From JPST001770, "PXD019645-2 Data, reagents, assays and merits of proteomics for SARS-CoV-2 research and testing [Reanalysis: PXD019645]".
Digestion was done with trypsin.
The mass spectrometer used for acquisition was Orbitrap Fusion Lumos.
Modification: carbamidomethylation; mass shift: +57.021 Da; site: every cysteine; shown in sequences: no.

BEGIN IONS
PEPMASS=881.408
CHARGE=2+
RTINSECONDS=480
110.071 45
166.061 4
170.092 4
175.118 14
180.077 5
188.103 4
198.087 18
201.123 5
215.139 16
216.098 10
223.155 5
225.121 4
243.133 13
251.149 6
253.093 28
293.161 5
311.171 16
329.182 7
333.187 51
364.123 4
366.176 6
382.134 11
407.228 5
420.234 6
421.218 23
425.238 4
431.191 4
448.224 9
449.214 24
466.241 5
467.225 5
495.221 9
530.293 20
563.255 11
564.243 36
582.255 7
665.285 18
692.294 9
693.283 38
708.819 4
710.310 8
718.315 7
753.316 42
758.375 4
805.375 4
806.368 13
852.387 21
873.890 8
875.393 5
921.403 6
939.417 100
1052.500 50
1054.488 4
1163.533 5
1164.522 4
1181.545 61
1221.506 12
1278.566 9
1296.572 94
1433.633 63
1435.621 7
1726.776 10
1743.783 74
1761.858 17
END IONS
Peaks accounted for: 175.118 is y1+; 333.187 is y3+; 753.316 is y7+; 852.387 is y8+; 939.417 is y9+; 1052.500 is y10+; 1181.545 is y11+; 1296.572 is y12+; 1433.633 is y13+; 216.098 is b2+; 329.182 is b3+; 466.241 is b4+; 710.310 is b6+; 431.191 is y4-NH3+; 921.403 is y9-H2O+; 1163.533 is y11-H2O+; 1164.522 is y11-NH3+; 1278.566 is y12-H2O+; 198.087 is b2-H2O+; 311.171 is b3-H2O+; 449.214 is b4-NH3+; 563.255 is b5-H2O+; 564.243 is b5-NH3+; 692.294 is b6-H2O+; 693.283 is b6-NH3+; 805.375 is b7-H2O+; 806.368 is b7-NH3+; 188.103 is a2+; 201.123 is int. SI; 215.139 is int. EI-CO; 223.155 is int. IH-CO; 225.121 is int. EI-H2O; 243.133 is int. EI; 251.149 is int. IH; 253.093 is int. HD; 364.123 is int. HDE-H2O; 366.176 is int. IHD; 382.134 is int. HDE; 495.221 is int. IHDE; 110.071 is imm H
Sequence: QSIHDEISVSSMDASR (0.99)
Molecular formula: C70H116N22O29S; Explained intensity: 77%